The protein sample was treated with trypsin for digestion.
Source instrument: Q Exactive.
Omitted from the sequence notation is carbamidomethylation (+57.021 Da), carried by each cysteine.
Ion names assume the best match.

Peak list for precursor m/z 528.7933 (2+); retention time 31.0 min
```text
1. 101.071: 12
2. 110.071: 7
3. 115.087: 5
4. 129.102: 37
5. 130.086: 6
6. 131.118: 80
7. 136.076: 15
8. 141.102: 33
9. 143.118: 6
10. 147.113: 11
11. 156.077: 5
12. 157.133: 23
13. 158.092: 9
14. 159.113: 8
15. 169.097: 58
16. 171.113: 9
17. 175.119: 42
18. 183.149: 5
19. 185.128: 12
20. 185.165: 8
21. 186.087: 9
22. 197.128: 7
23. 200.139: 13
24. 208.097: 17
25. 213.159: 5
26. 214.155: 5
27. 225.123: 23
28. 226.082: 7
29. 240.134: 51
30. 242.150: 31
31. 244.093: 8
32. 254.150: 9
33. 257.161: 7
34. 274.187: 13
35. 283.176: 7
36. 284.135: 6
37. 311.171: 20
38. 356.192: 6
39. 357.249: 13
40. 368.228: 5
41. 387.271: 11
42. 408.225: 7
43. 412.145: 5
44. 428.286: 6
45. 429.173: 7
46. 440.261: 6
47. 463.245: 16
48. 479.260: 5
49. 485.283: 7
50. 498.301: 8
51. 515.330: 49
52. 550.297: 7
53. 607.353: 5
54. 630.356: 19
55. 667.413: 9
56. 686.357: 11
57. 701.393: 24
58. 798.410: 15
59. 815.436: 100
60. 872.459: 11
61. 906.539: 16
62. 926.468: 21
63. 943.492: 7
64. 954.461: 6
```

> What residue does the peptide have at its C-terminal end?
The residue is arginine (R).

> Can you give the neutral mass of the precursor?
1055.572 Da, the result of (m/z minus 1.00728) times 2.

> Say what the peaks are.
[(175.119, "y1 +R"), (274.187, "y2 +V"), (387.271, "y3 +L"), (515.330, "y4 +Q"), (630.356, "y5 +D"), (701.393, "y6 +A"), (815.436, "y7 +N"), (408.225, "y7^2"), (943.492, "y8 +Q"), (242.150, "b2 +LQ"), (356.192, "b3 +N"), (158.092, "y1-NH3"), (257.161, "y2-NH3"), (498.301, "y4-NH3"), (798.410, "y7-NH3"), (926.468, "y8-NH3"), (463.245, "y8-H2O^2"), (225.123, "b2-NH3"), (214.155, "a2"), (185.165, "LV-CO internal"), (186.087, "NA internal"), (213.159, "LV internal"), (244.093, "DQ internal"), (429.173, "QNAD internal"), (101.071, "imm Q")]

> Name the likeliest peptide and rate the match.
LQNADQLVR (confident)

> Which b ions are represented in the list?
b2 and b3.

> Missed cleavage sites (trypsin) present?
Missed sites: 0.

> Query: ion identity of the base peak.
That's y7 at m/z 815.436, in other words the last 7 residues (NADQLVR), charge 1+.

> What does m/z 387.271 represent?
The annotation at m/z 387.271 is y3, which stands for the last 3 residues (LVR), charge 1+.